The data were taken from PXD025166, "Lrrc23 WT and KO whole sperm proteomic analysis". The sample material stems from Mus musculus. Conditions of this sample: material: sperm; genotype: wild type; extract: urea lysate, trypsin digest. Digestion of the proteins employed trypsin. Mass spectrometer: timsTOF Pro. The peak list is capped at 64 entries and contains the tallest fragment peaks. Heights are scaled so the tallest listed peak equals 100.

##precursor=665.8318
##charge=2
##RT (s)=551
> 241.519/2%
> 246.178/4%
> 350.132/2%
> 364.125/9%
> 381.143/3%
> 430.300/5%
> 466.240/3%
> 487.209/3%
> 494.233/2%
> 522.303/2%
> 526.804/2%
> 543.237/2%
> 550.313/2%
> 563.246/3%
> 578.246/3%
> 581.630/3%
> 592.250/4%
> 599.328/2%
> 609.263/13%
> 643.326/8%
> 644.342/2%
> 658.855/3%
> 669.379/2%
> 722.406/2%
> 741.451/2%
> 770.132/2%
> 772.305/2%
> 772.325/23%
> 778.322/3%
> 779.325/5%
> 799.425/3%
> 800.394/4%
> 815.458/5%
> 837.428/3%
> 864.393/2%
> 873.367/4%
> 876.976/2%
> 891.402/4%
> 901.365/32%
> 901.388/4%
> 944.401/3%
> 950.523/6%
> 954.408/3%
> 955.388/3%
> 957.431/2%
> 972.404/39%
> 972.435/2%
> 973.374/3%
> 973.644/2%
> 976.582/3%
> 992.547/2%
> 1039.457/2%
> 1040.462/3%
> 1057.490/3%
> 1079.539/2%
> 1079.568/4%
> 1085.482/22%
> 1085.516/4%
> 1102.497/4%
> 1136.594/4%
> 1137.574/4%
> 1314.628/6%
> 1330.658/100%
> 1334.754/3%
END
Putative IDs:
#1 [+57.0215]-HGEIDYEAIVK | 0.80
#2 H[+57.0215]GEIDYEAIVK | 0.10
Localization is not certain.
Protein: 26S proteasome regulatory subunit 10B (Psmc6, P62334); Position in protein: 323-333; Protein's organism: Mus musculus
Ions assigned under the best match:
y2	246.178
y4	430.300
y6	722.406
y7	837.428
y8	950.523
y9	1079.568
y10	1136.594
b4	494.233
b5	609.263
b6	772.325
b7	901.365
b8	972.404
b9	1085.482
b8-H2O	954.408
a4	466.240
a7	873.367
a8	944.401
a9	1057.490
p	1330.658